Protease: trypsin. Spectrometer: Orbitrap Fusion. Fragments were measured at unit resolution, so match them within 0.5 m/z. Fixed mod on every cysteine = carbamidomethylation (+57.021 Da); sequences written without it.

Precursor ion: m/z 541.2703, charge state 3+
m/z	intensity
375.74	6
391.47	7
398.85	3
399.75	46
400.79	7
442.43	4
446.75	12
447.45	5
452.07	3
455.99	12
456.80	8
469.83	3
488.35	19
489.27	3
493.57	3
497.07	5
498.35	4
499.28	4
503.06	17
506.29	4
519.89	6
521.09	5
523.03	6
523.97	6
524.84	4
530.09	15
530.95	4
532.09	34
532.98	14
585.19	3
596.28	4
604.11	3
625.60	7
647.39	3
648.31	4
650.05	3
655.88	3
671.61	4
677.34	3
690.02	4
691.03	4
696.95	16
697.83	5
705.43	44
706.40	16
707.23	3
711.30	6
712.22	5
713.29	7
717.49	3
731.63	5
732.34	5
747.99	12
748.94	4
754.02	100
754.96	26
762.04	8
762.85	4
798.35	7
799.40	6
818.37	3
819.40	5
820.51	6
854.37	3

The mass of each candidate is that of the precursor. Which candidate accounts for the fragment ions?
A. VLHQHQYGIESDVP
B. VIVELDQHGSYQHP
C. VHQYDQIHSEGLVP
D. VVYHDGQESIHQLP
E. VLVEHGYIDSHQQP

(E)

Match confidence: confident
Ion assignments: b7 2+ 399.75; b13 3+ 503.06; y5 596.28; y12 2+ 705.43; y6 711.30; b13 2+ 754.02; y13 2+ 762.04; b7 798.35